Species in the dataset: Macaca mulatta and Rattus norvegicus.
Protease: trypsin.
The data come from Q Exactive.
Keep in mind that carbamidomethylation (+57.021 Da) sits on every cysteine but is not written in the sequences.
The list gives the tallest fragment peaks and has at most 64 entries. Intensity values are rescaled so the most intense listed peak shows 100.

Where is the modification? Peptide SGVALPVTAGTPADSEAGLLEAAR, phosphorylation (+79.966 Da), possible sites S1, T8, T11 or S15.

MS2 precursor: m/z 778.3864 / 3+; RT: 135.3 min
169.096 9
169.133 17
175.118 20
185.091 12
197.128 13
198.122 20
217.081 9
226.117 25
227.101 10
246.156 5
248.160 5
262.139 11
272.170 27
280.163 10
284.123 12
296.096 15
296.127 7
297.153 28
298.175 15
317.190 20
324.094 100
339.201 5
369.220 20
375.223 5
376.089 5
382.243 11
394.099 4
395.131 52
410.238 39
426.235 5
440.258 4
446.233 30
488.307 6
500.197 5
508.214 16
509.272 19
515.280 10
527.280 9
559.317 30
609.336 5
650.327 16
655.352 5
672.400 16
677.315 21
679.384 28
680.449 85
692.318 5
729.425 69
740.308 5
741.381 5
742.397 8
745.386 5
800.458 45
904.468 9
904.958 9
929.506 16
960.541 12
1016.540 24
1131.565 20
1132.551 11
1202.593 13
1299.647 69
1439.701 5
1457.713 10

b3 at 324.094, b4 at 395.131 and b5 at 508.214 will fit S1 but will not fit T8. On the basis of b3 at 324.094, b4 at 395.131 and b5 at 508.214, the site that fits is S1, not T11. Take b3 at 324.094, b4 at 395.131 and y13 at 1299.647: this evidence fits S1 and not S15. Modified at S1: S(ph)GVALPVTAGTPADSEAGLLEAAR.

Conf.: 0.99
Peaks accounted for: 324.094 [b3]; 1299.647 [y13]; 729.425 [y7]; 395.131 [b4]; 800.458 [y8]; 410.238 [b5-H3PO4]; 446.233 [y4]; 559.317 [y5]; 297.153 [b4-H3PO4]; 226.117 [b3-H3PO4]; 1016.540 [y10]; 317.190 [y3]; 1131.565 [y11]; 175.118 [y1]; 169.133 [int(PV-CO)]; 508.214 [b5]; 672.400 [y6]; 929.506 [y9]; 650.327 [y13++]; 296.096 [a3]; 298.175 [int(PVT)]; 197.128 [int(PV)]; 284.123 [int(PAD)]; 1457.713 [y15]; 280.163 [y5++]; 527.280 [int(PVTAGT)]; 217.081 [int(SE)]; 904.958 [y19-NH3++]; 169.096 [int(PA)]; 426.235 [int(PVTAG)]; 500.197 [int(PADSE)]; 1439.701 [y15-H2O]; 246.156 [y2]